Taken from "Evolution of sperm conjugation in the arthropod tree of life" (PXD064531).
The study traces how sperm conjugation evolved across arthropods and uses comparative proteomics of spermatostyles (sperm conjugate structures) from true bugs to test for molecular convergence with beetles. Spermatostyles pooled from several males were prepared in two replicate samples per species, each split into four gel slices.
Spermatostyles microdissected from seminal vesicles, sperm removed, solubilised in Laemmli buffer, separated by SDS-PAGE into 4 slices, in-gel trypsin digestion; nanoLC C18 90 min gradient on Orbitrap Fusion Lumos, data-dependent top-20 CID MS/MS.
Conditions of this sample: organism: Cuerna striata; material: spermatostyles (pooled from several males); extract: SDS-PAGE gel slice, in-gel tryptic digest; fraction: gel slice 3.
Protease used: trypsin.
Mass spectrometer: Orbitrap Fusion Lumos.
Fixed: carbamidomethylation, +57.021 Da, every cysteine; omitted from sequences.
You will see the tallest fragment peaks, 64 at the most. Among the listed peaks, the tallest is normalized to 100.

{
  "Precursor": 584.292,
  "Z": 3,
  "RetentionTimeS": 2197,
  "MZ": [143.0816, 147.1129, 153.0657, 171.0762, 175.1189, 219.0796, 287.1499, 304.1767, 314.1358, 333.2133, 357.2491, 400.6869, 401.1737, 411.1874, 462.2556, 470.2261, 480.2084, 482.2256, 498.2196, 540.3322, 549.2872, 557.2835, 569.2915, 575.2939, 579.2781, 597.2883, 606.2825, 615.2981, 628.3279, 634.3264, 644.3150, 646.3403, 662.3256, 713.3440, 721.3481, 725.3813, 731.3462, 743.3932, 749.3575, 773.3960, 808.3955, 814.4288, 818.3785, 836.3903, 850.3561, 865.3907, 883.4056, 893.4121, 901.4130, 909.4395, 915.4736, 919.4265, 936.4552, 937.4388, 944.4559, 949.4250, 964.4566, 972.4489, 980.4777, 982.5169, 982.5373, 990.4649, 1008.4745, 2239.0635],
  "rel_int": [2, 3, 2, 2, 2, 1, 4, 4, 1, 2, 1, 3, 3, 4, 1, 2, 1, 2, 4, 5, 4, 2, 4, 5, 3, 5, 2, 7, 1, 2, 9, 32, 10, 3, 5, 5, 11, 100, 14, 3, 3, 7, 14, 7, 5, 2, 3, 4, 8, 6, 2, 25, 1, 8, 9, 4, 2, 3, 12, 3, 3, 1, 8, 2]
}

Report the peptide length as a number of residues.
17 residues in total.

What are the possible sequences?
FRPSSSSSTAPPSESVK
Probability correct: 99%

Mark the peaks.
147.1129 y1
333.2133 y3
462.2556 y4
549.2872 y5
646.3403 y6
743.3932 y7
814.4288 y8
915.4736 y9
304.1767 b2
575.2939 b5
662.3256 b6
749.3575 b7
836.3903 b8
937.4388 b9
1008.4745 b10
628.3279 y6-H2O
725.3813 y7-H2O
287.1499 b2-NH3
557.2835 b5-H2O
644.3150 b6-H2O
731.3462 b7-H2O
818.3785 b8-H2O
919.4265 b9-H2O
990.4649 b10-H2O
634.3264 a6
808.3955 a8
909.4395 a9
980.4777 a10
314.1358 PSE internal
411.1874 PPSE internal
498.2196 PPSES internal
597.2883 PPSESV internal